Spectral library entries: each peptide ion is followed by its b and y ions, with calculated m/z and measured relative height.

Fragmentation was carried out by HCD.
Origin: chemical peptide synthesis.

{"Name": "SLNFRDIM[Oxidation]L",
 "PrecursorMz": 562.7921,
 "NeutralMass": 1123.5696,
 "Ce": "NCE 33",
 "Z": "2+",
 "peak_list": {"132.102": [110, "y1"], "201.123": [460, "b2"], "279.137": [250, "y2"], "309.672": [30, "b5(2+)"], "315.166": [80, "b3"], "367.185": [60, "b6(2+)"], "392.221": [20, "y3"], "423.727": [20, "b7(2+)"], "497.245": [10, "b8(2+)"], "618.336": [190, "b5"], "663.349": [150, "y5"], "733.363": [620, "b6"], "810.418": [300, "y6"], "846.447": [480, "b7"], "924.461": [1000, "y7"], "993.482": [160, "b8"]}}

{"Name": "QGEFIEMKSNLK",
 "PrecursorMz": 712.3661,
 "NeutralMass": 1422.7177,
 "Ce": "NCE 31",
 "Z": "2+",
 "peak_list": {"147.113": [263, "y1"], "186.087": [221, "b2"], "260.197": [137, "y2"], "315.130": [484, "b3"], "374.240": [95, "y3"], "425.229": [42, "y7(2+)"], "461.272": [432, "y4"], "462.198": [126, "b4"], "481.771": [116, "y8(2+)"], "555.305": [147, "y9(2+)"], "589.367": [316, "y5"], "619.826": [95, "y10(2+)"], "639.313": [53, "b11(2+)"], "648.337": [147, "y11(2+)"], "720.407": [516, "y6"], "835.365": [21, "b7"], "849.450": [1000, "y7"], "962.534": [463, "y8"], "1050.492": [21, "b9"], "1109.602": [347, "y9"], "1164.535": [21, "b10"], "1238.645": [95, "y10"], "1277.620": [42, "b11"], "1295.666": [84, "y11"]}}

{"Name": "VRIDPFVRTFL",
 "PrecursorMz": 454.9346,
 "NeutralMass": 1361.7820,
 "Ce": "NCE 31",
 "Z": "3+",
 "peak_list": {"132.102": [200, "y1"], "242.648": [90, "b4(2+)"], "256.177": [130, "b2"], "369.261": [50, "b3"], "484.288": [1000, "b4"], "492.293": [130, "b8(2+)"], "536.319": [350, "y4"], "542.817": [130, "b9(2+)"], "581.341": [550, "b5"], "616.351": [120, "b10(2+)"], "635.388": [920, "y5"], "728.409": [200, "b6"], "782.456": [210, "y6"], "879.509": [40, "y7"]}}

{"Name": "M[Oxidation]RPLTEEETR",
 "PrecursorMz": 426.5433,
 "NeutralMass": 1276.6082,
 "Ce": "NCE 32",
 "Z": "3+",
 "peak_list": {"152.576": [20, "b2(2+)"], "175.119": [350, "y1"], "201.102": [30, "b3(2+)"], "257.644": [30, "b4(2+)"], "276.167": [930, "y2"], "304.144": [220, "b2"], "308.168": [60, "b5(2+)"], "401.197": [50, "b3"], "405.209": [570, "y3"], "514.281": [790, "b4"], "534.252": [1000, "y4"], "565.794": [20, "y9(2+)"], "615.328": [220, "b5"], "663.294": [650, "y5"], "744.371": [120, "b6"], "764.342": [180, "y6"], "873.413": [20, "b7"], "877.426": [20, "y7"]}}

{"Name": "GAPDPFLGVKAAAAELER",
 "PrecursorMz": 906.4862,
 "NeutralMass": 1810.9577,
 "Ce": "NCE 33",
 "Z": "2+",
 "peak_list": {"175.119": [110, "y1"], "226.119": [30, "b3"], "304.162": [10, "y2"], "341.146": [30, "b4"], "417.246": [70, "y3"], "438.198": [20, "b5"], "479.769": [20, "y9(2+)"], "546.288": [30, "y4"], "557.814": [20, "y11(2+)"], "585.267": [40, "b6"], "614.356": [70, "y12(2+)"], "617.325": [40, "y5"], "687.891": [30, "y13(2+)"], "688.362": [100, "y6"], "698.351": [60, "b7"], "736.417": [1000, "y14(2+)"], "755.372": [20, "b8"], "759.400": [120, "y7"], "793.930": [30, "y15(2+)"], "830.437": [230, "y8"], "842.457": [390, "y16(2+)"], "854.441": [40, "b9"], "877.975": [20, "y17(2+)"], "958.532": [290, "y9"], "1053.573": [10, "b11"], "1057.600": [90, "y10"], "1114.621": [440, "y11"], "1374.774": [40, "y13"], "1471.827": [90, "y14"], "1586.854": [20, "y15"]}}

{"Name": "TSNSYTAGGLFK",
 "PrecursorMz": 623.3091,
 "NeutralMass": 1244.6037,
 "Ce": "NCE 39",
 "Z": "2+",
 "peak_list": {"147.113": [380, "y1"], "189.087": [470, "b2"], "294.181": [920, "y2"], "303.130": [60, "b3"], "390.162": [100, "b4"], "407.265": [220, "y3"], "464.287": [290, "y4"], "521.308": [650, "y5"], "529.269": [90, "y10(2+)"], "592.345": [690, "y6"], "693.393": [1000, "y7"], "856.456": [370, "y8"], "943.488": [330, "y9"], "1057.531": [130, "y10"], "1144.563": [30, "y11"]}}

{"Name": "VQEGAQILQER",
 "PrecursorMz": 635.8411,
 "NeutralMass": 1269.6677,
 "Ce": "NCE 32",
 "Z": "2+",
 "peak_list": {"175.119": [190, "y1"], "228.134": [550, "b2"], "304.162": [90, "y2"], "357.177": [110, "b3"], "414.198": [30, "b4"], "432.220": [150, "y3"], "485.235": [20, "b5"], "545.304": [310, "y4"], "586.307": [20, "y10(2+)"], "613.294": [20, "b6"], "658.388": [220, "y5"], "726.378": [10, "b7"], "786.447": [240, "y6"], "857.484": [110, "y7"], "914.505": [520, "y8"], "1043.548": [1000, "y9"], "1171.607": [10, "y10"]}}

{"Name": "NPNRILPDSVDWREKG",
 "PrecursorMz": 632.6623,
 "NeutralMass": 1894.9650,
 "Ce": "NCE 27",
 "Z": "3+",
 "peak_list": {"204.134": [133, "y2"], "241.627": [67, "b4(2+)"], "298.169": [200, "b5(2+)"], "338.182": [533, "y5(2+)"], "354.711": [333, "b6(2+)"], "395.696": [267, "y6(2+)"], "445.230": [200, "y7(2+)"], "460.751": [133, "b8(2+)"], "482.247": [133, "b4"], "488.746": [600, "y8(2+)"], "504.267": [133, "b9(2+)"], "594.786": [933, "y10(2+)"], "595.331": [667, "b5"], "611.315": [133, "b11(2+)"], "675.357": [467, "y5"], "708.415": [933, "b6"], "790.384": [1000, "y6"], "842.942": [133, "y14(2+)"], "889.453": [133, "y7"], "891.468": [200, "y15(2+)"], "920.495": [267, "b8"], "976.485": [267, "y8"], "1007.527": [267, "b9"], "1188.564": [533, "y10"], "1221.622": [200, "b11"]}}

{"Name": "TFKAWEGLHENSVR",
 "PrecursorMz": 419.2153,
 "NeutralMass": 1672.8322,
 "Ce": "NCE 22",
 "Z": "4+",
 "peak_list": {"159.092": [27, "immonium W"], "175.119": [41, "y1"], "249.123": [41, "b2"], "317.671": [41, "b5(2+)"], "361.219": [27, "y3"], "371.186": [110, "y6(2+)"], "382.192": [41, "b6(2+)"], "410.703": [41, "b7(2+)"], "427.728": [27, "y7(2+)"], "448.255": [14, "b4"], "456.238": [384, "y8(2+)"], "475.262": [68, "y4"], "475.913": [548, "y12(3+)"], "520.760": [192, "y9(2+)"], "524.935": [1000, "y13(3+)"], "604.305": [68, "y5"], "613.799": [82, "y10(2+)"], "634.335": [27, "b5"], "649.318": [343, "y11(2+)"], "713.365": [14, "y12(2+)"], "741.364": [14, "y6"]}}

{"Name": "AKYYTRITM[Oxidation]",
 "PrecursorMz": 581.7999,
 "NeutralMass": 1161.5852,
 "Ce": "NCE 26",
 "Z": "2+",
 "peak_list": {"166.053": [110, "y1"], "200.139": [390, "b2"], "267.101": [60, "y2"], "363.203": [140, "b3"], "499.277": [50, "b8(2+)"], "526.266": [40, "b4"], "536.286": [40, "y4"], "546.281": [170, "y8(2+)"], "637.334": [160, "y5"], "783.415": [30, "b6"], "800.397": [370, "y6"], "896.499": [50, "b7"], "963.460": [1000, "y7"], "997.547": [50, "b8"]}}

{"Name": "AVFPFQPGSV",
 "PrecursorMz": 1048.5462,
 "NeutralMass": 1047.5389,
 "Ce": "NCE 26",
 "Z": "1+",
 "peak_list": {"171.113": [14, "b2"], "318.181": [58, "b3"], "359.193": [435, "y4"], "415.234": [72, "b4"], "487.251": [174, "y5"], "562.302": [87, "b5"], "690.361": [1000, "b6"], "731.372": [957, "y7"], "787.414": [43, "b7"], "844.435": [43, "b8"], "878.441": [478, "y8"], "931.467": [72, "b9"]}}